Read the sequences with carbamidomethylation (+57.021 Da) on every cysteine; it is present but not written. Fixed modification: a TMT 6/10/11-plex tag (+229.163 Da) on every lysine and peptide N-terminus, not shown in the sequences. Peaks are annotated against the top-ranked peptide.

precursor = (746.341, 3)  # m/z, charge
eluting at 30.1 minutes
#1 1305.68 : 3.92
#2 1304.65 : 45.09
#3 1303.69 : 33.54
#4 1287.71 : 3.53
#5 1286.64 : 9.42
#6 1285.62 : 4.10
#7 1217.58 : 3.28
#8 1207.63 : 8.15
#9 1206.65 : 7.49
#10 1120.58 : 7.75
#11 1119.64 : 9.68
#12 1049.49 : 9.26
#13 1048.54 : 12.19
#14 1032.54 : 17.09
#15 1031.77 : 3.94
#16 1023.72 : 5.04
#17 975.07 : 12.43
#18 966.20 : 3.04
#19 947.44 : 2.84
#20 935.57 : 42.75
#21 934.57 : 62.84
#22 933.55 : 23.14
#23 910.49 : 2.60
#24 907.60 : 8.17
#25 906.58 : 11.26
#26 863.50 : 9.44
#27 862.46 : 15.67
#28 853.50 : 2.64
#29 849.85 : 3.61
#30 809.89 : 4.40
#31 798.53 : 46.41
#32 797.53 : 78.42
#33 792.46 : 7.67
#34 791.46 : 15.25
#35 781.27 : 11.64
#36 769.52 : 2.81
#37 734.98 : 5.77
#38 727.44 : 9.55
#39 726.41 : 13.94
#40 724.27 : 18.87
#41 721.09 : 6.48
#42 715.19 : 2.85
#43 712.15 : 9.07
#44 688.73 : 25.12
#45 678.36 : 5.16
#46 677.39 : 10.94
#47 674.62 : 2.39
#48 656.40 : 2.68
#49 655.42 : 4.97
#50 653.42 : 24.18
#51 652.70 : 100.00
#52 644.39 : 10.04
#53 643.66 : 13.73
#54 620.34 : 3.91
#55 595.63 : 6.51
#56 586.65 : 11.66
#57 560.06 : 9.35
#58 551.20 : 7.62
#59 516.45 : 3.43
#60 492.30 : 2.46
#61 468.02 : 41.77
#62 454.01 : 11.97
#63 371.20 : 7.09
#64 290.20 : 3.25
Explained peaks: {"y2+ +DR": 290.20, "y5+ +SNE": 620.34, "y6+ +G": 677.39, "y7+ +N": 791.46, "y8+ +A": 862.46, "y9+ +A": 933.55, "y10+ +D": 1048.54, "y11+ +A": 1119.64, "y12+ +S": 1206.65, "y13+ +P": 1303.69, "y14++ +H": 721.09, "b2+ +DF": 492.30, "b3+ +Y": 655.42, "b4+ +A": 726.41, "b5+ +A": 797.53, "b6+ +H": 934.57, "b6++": 468.02, "b8++ +PS": 560.06, "b10+ +AD": 1304.65, "b11++ +A": 688.73, "b12++ +A": 724.27, "b13++ +N": 781.27, "y13-H2O+": 1285.62, "y14-H2O++": 712.15, "b9-H2O++": 586.65, "a5+": 769.52, "a6+": 906.58, "y13++ or b10++": 652.70, "y13-NH3+ or b10-H2O+": 1286.64, "b3+ isotope": 656.40, "y6+ isotope": 678.36, "y7+ isotope": 792.46, "b5+ isotope": 798.53, "y8+ isotope": 863.50, "b6+ isotope": 935.57, "y10+ isotope": 1049.49, "y11+ isotope": 1120.58, "b10+ isotope": 1305.68}
Putative IDs:
#1 DFYAAHPSADAANGSNEDR (confidence 99%)
Modifications: only the fixed ones
Bond coverage: 14 of 18
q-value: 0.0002
Stretches of unproven order: D1-F2, S15-E17, D18-R19

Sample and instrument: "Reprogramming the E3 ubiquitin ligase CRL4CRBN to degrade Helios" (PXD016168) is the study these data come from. The sample was sourced from Homo sapiens. Experimental condition: run type: fraction series; strain: Jurkat; material: cells; health: T-cell acute lymphoblastic leukemia cell line; time: 4 hours; tmt channels: vehicle (DMSO) x3, ALV1 1 µM, ALV2 1 µM; fraction: 18. The peptides come from proteins digested with trypsin. Peptides were fragmented with CID and the spectra were recorded on Orbitrap Fusion Lumos. Fragment tolerance: 0.5 m/z.